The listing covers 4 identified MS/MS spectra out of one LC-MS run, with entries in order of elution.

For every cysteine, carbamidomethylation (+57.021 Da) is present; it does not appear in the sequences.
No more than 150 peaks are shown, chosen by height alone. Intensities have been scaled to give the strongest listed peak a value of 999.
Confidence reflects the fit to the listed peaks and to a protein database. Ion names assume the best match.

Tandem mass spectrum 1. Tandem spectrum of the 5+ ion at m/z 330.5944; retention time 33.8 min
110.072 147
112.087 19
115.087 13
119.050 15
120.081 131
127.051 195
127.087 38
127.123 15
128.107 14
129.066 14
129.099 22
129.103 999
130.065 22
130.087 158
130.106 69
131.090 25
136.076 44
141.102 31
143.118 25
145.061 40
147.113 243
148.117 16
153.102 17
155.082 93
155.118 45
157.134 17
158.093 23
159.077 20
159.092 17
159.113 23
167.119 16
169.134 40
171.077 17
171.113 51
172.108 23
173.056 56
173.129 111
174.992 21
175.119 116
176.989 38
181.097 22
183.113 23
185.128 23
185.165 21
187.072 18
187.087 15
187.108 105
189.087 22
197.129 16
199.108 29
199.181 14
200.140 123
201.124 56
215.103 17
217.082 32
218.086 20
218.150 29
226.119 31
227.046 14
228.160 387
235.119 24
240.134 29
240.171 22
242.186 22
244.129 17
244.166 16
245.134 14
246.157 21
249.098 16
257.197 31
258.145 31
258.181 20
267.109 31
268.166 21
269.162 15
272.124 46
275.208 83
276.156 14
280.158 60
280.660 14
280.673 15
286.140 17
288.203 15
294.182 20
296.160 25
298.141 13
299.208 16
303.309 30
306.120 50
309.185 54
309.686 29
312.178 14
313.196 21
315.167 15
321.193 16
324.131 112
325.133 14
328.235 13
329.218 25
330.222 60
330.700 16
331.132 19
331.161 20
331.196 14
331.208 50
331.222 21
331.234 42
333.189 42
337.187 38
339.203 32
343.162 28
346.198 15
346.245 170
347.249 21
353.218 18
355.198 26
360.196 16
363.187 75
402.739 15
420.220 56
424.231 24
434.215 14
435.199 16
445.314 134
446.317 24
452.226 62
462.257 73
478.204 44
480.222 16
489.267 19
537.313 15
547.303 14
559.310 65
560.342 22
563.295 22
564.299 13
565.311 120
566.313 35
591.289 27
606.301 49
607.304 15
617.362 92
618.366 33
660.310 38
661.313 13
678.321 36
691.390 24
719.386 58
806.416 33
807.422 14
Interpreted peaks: 147.113 is y_1 +K | 275.208 is y_2 +K | 346.245 is y_3 +A | 445.314 is y_4 +V | 560.342 is y_5 +D | 280.673 is y_5^2 | 617.362 is y_6 +G | 309.185 is y_6^2 | 242.186 is b_2 +IK | 299.208 is b_3 +G | 565.311 is b_5 +EH | 719.386 is b_7 +PG | 360.196 is b_7^2 | 129.103 is y_1-H2O | 130.087 is y_1-NH3 | 257.197 is y_2-H2O | 258.181 is y_2-NH3 | 328.235 is y_3-H2O | 141.102 is b_3-H2O^2 | 547.303 is b_5-H2O | 537.313 is a_5 | 691.390 is a_7 | 240.134 is int. GLS-H2O | 258.145 is int. GLS | 268.166 is int. PGL | 272.124 is int. GDV | 286.140 is int. IGD | 306.120 is int. GEH-H2O | 315.167 is int. KGE | 324.131 is int. GEH | 343.162 is int. GDVA | 355.198 is int. PGLS | 452.226 is int. KGEH | 110.072 is immonium H | 130.106 is y_1-H2O iso1 | 131.090 is y_1-NH3 iso1 | 148.117 is y_1 iso1 | 309.686 is y_6^2 iso1 | 325.133 is int. GEH iso1 | 347.249 is y_3 iso1 | 446.317 is y_4 iso1 | 566.313 is b_5 iso1 | 618.366 is y_6 iso1
First choice: IKGEHPGLSIGDVAKK
Confidence in the match: high
Bonds covered: 10 of 15

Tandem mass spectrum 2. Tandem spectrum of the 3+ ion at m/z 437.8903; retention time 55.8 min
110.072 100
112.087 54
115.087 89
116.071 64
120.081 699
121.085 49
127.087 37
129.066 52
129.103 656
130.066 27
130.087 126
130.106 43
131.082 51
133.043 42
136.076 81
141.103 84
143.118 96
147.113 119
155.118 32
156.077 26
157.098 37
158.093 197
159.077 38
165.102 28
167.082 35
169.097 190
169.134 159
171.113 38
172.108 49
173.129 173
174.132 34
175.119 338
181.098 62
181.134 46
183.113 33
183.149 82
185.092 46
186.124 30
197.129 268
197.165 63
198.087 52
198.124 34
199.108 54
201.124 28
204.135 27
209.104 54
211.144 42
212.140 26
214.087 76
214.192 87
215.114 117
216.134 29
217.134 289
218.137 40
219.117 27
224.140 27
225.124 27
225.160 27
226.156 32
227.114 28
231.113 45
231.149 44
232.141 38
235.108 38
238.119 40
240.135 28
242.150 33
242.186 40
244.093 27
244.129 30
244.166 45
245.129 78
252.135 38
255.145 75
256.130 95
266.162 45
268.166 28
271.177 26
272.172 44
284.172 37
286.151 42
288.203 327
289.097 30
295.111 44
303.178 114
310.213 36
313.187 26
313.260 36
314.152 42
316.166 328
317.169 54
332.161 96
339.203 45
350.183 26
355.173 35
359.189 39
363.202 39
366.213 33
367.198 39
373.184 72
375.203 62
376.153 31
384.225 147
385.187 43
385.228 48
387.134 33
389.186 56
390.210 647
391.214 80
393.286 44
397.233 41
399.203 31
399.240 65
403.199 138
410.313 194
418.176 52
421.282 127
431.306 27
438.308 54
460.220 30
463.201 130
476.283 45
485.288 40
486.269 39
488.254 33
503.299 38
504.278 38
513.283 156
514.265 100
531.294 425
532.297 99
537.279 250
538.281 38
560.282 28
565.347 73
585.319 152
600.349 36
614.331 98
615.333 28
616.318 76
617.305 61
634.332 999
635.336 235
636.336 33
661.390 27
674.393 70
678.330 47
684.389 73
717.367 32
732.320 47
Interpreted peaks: 175.119 is y_1 +R | 232.141 is y_2 +G | 303.178 is y_3 +A | 390.210 is y_4 +S | 537.279 is y_5 +F | 634.332 is y_6 +P | 216.134 is b_2 +KS | 313.187 is b_3 +P | 157.098 is b_3^2 | 384.225 is b_4 +A | 531.294 is b_5 +F | 678.330 is b_6 +M[Oxidation] | 158.093 is y_1-NH3 | 215.114 is y_2-NH3 | 286.151 is y_3-NH3 | 373.184 is y_4-NH3 | 616.318 is y_6-H2O | 617.305 is y_6-NH3 | 717.367 is y_7-CH4SO | 198.124 is b_2-H2O | 199.108 is b_2-NH3 | 366.213 is b_4-H2O | 367.198 is b_4-NH3 | 513.283 is b_5-H2O | 514.265 is b_5-NH3 | 614.331 is b_6-CH4SO | 503.299 is a_5 | 129.066 is int. AG | 131.082 is int. SA-CO | 141.103 is int. PA-CO | 159.077 is int. SA | 167.082 is int. SP-H2O | 169.097 is int. PA | 185.092 is int. SP | 217.134 is int. PF-CO | 235.108 is int. FS | 238.119 is int. SPA-H2O | 245.129 is int. PF | 256.130 is int. SPA | 295.111 is int. FM[Oxidation] | 314.152 is int. PFS-H2O | 316.166 is int. PAF | 332.161 is int. PFS | 403.199 is int. SPAF | 460.220 is int. PFSAG | 463.201 is int. PAFM[Oxidation] | 112.087 is immonium R-NH3 | 120.081 is immonium F | 121.085 is immonium F iso1 | 218.137 is int. PF-CO iso1 | 317.169 is int. PAF iso1 | 385.228 is b_4 iso1 | 391.214 is y_4 iso1 | 532.297 is b_5 iso1 | 538.281 is y_5 iso1 | 615.333 is b_6-CH4SO iso1 | 635.336 is y_6 iso1 | 636.336 is y_6 iso2
First choice: KSPAFM[Oxidation]PFSAGR
Confidence in the match: high
Bonds covered: 10 of 11

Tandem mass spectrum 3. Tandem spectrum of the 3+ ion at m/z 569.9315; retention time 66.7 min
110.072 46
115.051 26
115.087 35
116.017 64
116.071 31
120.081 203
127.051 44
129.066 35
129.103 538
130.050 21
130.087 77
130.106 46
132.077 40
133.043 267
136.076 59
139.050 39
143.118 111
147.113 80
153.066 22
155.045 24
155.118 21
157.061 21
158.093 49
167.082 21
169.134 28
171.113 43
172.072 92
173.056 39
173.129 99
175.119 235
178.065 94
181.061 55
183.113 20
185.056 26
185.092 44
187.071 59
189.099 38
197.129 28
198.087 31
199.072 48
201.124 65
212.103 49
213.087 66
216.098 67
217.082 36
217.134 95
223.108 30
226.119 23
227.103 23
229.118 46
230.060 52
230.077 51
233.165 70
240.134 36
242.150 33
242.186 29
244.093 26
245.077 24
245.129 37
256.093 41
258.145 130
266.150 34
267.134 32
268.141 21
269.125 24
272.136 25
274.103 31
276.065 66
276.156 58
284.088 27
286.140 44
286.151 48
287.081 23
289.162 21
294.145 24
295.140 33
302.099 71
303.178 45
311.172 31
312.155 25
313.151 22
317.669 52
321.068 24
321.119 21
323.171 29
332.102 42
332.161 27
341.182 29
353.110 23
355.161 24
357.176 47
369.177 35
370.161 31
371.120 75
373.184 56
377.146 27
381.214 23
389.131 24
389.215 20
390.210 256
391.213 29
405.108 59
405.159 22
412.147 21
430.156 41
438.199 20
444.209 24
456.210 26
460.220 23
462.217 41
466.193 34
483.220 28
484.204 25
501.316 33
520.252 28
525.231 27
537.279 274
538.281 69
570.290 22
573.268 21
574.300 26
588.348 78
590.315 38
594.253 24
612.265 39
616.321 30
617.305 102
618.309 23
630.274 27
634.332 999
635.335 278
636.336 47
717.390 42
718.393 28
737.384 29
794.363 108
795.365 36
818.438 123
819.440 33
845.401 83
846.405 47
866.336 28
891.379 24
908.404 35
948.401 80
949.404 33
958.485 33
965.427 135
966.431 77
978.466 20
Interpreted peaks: 175.119 is y_1 +R | 303.178 is y_2 +Q | 390.210 is y_3 +S | 537.279 is y_4 +F | 634.332 is y_5 +P | 317.669 is y_5^2 | 794.363 is y_6 +C | 908.404 is y_7 +N | 965.427 is y_8 +G | 483.220 is y_8^2 | 129.066 is b_2 +AG | 242.150 is b_3 +I | 357.176 is b_4 +D | 630.274 is b_7 +GES | 158.093 is y_1-NH3 | 286.151 is y_2-NH3 | 373.184 is y_3-NH3 | 520.252 is y_4-NH3 | 616.321 is y_5-H2O | 617.305 is y_5-NH3 | 891.379 is y_7-NH3 | 948.401 is y_8-NH3 | 525.231 is b_6-H2O | 612.265 is b_7-H2O | 240.134 is int. SIG-H2O | 256.093 is int. GES-H2O | 258.145 is int. SIG | 274.103 is int. GES | 284.088 is int. DGE-H2O | 286.140 is int. GID | 302.099 is int. DGE | 332.102 is int. GNC | 332.161 is int. PFS | 389.131 is int. DGES | 405.159 is int. CPF | 460.220 is int. PFSQ | 120.081 is immonium F | 133.043 is immonium C(cam) | 391.213 is y_3 iso1 | 538.281 is y_4 iso1 | 618.309 is y_5-NH3 iso1 | 635.335 is y_5 iso1 | 636.336 is y_5 iso2 | 795.365 is y_6 iso1 | 949.404 is y_8-NH3 iso1 | 966.431 is y_8 iso1
First choice: AGIDGESIGNCPFSQR
Confidence in the match: high
Bonds covered: 12 of 15

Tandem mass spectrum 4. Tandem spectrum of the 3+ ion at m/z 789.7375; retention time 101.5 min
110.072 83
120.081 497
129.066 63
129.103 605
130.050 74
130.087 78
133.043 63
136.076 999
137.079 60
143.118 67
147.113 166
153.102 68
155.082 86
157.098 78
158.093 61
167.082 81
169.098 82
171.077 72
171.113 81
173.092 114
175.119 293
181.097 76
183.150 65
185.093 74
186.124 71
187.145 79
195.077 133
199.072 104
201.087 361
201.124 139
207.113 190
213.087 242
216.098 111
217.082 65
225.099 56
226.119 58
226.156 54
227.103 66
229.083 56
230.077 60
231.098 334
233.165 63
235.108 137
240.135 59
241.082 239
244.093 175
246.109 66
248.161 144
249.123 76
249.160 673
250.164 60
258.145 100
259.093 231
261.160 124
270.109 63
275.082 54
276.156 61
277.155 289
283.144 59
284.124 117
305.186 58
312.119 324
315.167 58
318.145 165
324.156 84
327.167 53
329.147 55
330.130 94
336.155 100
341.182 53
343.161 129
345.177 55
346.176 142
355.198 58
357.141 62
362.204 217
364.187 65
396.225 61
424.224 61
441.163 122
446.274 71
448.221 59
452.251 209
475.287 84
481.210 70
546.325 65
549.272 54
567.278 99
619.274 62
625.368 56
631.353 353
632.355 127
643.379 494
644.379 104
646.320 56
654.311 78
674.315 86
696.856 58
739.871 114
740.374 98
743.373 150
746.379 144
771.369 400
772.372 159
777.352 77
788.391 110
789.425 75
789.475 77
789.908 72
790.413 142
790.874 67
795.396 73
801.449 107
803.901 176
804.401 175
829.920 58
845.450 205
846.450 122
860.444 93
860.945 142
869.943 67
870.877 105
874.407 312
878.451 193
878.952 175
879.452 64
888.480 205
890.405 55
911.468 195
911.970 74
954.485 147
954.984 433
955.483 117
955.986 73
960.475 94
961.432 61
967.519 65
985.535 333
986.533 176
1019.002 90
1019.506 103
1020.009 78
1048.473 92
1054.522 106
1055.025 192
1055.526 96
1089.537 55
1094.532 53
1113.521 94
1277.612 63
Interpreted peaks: 147.113 is y_1 +K | 248.161 is y_2 +T | 362.204 is y_3 +N | 475.287 is y_4 +L | 546.325 is y_5 +A | 643.379 is y_6 +P | 801.449 is y_8 +GT | 888.480 is y_9 +S | 985.535 is y_10 +P | 829.920 is y_16^2 | 878.451 is y_17^2 +P | 277.155 is b_2 +YL | 364.187 is b_3 +S | 129.103 is y_1-H2O | 130.087 is y_1-NH3 | 345.177 is y_3-NH3 | 173.092 is y_3-NH3^2 | 625.368 is y_6-H2O | 967.519 is y_10-H2O | 869.943 is y_17-NH3^2 | 346.176 is b_3-H2O | 249.160 is a_2 | 246.109 is int. SGT | 318.145 is int. SFT-H2O | 324.156 is int. PPE | 327.167 is int. GTPA | 336.155 is int. SFT | 343.161 is int. PSGT | 355.198 is int. PEK | 396.225 is int. PALN | 448.221 is int. KDGF | 452.251 is int. PPEK | 567.278 is int. PPEKD | 674.315 is int. PEKDGF | 120.081 is immonium F | 136.076 is immonium Y | 137.079 is immonium Y iso1 | 250.164 is a_2 iso1 | 644.379 is y_6 iso1 | 878.952 is y_17^2 iso1 | 879.452 is y_17^2 iso2 | 986.533 is y_10 iso1
First choice: YLSFTPPEKDGFPSGTPALNTK
Confidence in the match: high
Bonds covered: 13 of 21

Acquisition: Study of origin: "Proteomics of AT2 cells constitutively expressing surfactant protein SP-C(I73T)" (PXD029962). Species of origin: Mus musculus. Proteomic comparison of isolated lung alveolar type 2 cells from postnatal day 21 mice. Mice carry the surfactant protein C I73T knock-in mutation, with or without AT2-specific Emc3 deletion, and are compared with controls. The aim is to see how Emc3 loss changes the proteome altered by the mutation. The protein sample was treated with trypsin for digestion. The instrument in this experiment was Q Exactive HF; ions were fragmented by HCD.